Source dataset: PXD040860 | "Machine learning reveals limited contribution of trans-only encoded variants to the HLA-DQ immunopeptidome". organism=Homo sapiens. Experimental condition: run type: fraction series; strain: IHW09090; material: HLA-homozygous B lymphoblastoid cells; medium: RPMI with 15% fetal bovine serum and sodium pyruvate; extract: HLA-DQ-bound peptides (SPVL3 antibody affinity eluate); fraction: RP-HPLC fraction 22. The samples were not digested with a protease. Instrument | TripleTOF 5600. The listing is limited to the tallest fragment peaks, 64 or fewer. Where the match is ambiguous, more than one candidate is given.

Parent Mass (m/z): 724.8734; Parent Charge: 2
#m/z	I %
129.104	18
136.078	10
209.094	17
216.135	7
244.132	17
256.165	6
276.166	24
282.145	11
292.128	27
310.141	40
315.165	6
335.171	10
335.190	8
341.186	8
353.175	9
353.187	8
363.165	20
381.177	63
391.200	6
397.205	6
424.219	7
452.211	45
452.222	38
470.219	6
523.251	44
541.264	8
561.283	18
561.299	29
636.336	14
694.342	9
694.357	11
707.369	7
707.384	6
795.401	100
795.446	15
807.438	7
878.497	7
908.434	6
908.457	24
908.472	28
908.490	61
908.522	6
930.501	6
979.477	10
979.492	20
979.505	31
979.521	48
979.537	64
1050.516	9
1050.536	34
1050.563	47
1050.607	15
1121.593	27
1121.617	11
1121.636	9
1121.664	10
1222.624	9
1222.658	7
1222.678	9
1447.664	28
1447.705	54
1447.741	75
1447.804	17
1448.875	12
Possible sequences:
  EPTAAAIAYGLDRT [99%]
Chemical formula: C63H101N17O22
Precursor error: +1.1 ppm
Matched intensity: 48%
Bond coverage: 9 of 13
Protein match: Heat shock 70 kDa protein 1A (HSPA1A, P0DMV8)
Residues: 175-188
Taxon: Homo sapiens
Neutral mass: 1447.732 Da
Stretches of unproven order: E1-P2, A8-Y9, G10-L11, R13-T14
Annotated peaks: y7+ (795.401); b4-H2O+ (381.177); y8+ (908.490); y9+ (979.521); y10+ (1050.563); b5-H2O+ (452.211); b6-H2O+ (523.251); b3-H2O+ (310.141); y5+ (561.299); y11+ (1121.593); int. AYG (292.128); y2+ (276.166); b2-H2O+ (209.094); int. TAA (244.132); b7-H2O+ (636.336); imm(Y) (136.078); b6+ (541.264); b8-H2O+ (707.369); y12+ (1222.658); int. AAI (256.165); b5+ (470.219); int. TAAA (315.165); y3+ (391.200)